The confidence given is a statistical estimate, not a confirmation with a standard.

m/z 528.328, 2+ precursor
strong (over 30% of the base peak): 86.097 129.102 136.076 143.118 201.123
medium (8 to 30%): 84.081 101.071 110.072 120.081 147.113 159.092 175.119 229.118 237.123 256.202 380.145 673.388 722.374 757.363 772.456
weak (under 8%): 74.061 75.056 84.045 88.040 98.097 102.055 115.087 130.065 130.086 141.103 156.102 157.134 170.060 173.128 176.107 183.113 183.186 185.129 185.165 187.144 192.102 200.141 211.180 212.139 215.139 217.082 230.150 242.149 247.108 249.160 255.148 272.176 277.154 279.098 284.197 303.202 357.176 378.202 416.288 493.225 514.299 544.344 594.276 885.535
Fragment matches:
y1 +K 147.113
y3 +GV 303.202
y4 +L 416.288
y5 +Q 544.344
y6 +E 673.388
y7 +V 772.456
y8 +I 885.535
b2 +[Carbamidomethyl]-II 284.197
y1-H2O 129.102
y1-NH3 130.086
a1 143.118
a2 256.202
int VEQ 357.176
imm. E-H2O 84.045
imm. K-NH3 84.081
imm. L/I 86.097
imm. Q 101.071
imm. E 102.055
Interpretation: [Carbamidomethyl]-IIVEQLGVK, probability 75%; else anything else, probability 25%

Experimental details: Protease used: trypsin. Fragment spectra were generated by HCD and measured on Q Exactive HF.